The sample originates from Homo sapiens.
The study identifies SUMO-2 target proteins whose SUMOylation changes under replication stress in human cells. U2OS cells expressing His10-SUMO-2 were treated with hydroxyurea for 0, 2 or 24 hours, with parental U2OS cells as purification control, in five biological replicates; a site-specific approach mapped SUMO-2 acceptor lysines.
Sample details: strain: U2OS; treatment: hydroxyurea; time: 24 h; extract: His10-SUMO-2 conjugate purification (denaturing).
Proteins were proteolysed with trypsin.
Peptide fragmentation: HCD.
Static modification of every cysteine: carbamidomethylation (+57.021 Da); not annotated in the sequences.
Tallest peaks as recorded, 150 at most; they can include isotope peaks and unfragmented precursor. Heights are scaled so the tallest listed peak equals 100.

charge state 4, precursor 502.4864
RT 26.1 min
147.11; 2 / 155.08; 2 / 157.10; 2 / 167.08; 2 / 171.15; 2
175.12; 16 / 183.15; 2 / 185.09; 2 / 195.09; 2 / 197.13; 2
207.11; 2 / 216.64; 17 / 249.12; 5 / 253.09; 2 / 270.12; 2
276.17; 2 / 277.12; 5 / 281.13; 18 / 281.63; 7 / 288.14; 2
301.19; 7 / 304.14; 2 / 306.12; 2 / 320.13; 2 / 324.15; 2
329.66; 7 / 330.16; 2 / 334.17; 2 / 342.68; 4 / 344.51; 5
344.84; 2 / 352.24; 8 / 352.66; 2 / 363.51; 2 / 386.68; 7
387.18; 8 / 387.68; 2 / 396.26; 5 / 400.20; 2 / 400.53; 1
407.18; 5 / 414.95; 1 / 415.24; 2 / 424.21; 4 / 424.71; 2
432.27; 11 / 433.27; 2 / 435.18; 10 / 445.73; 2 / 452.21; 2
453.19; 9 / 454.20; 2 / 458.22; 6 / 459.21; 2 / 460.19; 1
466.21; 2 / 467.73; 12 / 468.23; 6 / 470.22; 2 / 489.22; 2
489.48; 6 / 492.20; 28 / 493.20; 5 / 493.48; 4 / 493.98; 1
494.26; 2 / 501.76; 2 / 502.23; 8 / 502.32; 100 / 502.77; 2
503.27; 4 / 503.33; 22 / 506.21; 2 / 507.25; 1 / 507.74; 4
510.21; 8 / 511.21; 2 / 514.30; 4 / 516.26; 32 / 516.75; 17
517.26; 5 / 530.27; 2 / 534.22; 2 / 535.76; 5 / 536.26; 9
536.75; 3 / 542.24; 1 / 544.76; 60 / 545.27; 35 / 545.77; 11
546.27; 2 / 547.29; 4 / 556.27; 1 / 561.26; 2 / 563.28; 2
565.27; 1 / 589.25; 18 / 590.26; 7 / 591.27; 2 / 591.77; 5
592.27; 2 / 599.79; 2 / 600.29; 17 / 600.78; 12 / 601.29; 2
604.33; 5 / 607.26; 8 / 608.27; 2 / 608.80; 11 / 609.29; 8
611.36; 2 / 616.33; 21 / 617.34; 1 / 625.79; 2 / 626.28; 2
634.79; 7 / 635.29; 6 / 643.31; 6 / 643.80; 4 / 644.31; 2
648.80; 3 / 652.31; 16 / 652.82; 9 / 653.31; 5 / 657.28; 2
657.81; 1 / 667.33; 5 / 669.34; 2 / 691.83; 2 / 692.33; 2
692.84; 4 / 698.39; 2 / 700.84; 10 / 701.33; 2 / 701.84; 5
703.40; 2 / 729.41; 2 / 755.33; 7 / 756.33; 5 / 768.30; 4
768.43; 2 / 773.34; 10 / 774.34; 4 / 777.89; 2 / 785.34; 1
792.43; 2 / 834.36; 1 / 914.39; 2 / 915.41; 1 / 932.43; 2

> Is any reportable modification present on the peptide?
No, none to report.

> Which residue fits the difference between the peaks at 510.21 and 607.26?
Gap 97.05: proline (P), residue mass 97.05.

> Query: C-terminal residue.
That is arginine (R).

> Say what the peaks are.
y1 +R = 175.12, y3 +TR = 432.27, y3^2 = 216.64, y4 +D = 547.29, y5^2 +H = 342.68, y6^2 +Y = 424.21, y7^2 +S = 467.73, y8^2 +P = 516.26, y8^3 = 344.51, y9^2 +G = 544.76, y9^3 = 363.51, y10^2 +Q = 608.80, y11^2 +S = 652.31, y12^2 +P = 700.84, b3 +EWH = 453.19, b4 +G = 510.21, b5 +P = 607.26, b5^2 = 304.14, b6^2 +P = 352.66, y3-NH3 = 415.24, y4-NH3 = 530.27, y5-NH3 = 667.33, y5-NH3^2 = 334.17, y8-H2O^2 = 507.25, y8-NH3^2 = 507.74, y9-H2O^2 = 535.76, y9-NH3^2 = 536.26, y10-H2O^2 = 599.79, y10-NH3^2 = 600.29, y11-H2O^2 = 643.31, y11-NH3^2 = 643.80, y12-H2O^2 = 691.83, b3-H2O = 435.18, b4-H2O = 492.20, b5-H2O = 589.25, b7-H2O = 773.34, b7-H2O^2 = 387.18, a2 = 288.14, internal-GP = 155.08, internal-PS-CO = 157.10, internal-PS-H2O = 167.08, internal-PS = 185.09, internal-HG = 195.09, internal-HD = 253.09, internal-WH = 324.15, y8^3 M+1 = 344.84, b7-H2O^2 M+1 = 387.68, y6^2 M+1 = 424.71, y3 M+1 = 433.27, y7^2 M+1 = 468.23, b4-H2O M+1 = 493.20, b4 M+1 = 511.21, y8^2 M+1 = 516.75, y8^2 M+2 = 517.26, y9-NH3^2 M+1 = 536.75, y9^2 M+1 = 545.27, y9^2 M+2 = 545.77, b5-H2O M+1 = 590.26, b5 M+1 = 608.27, y10^2 M+1 = 609.29, y11-NH3^2 M+1 = 644.31, y11^2 M+1 = 652.82, y12-H2O^2 M+1 = 692.33, y12^2 M+1 = 701.33, b7-H2O M+1 = 774.34

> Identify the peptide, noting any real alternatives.
EWHGPPSQGPSYHDTRR (almost certain, 99%)

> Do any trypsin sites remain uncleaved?
1 left uncut: after R16.

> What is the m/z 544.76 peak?
m/z 544.76 is y9^2: the last 9 residues (GPSYHDTRR), charge 2+.

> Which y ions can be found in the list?
y1, y3, y4, y5, y6, y7, y8, y9, y10, y11 and y12.

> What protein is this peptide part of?
SAFB-like transcription modulator (SLTM, Q9NWH9), residues 967 to 983.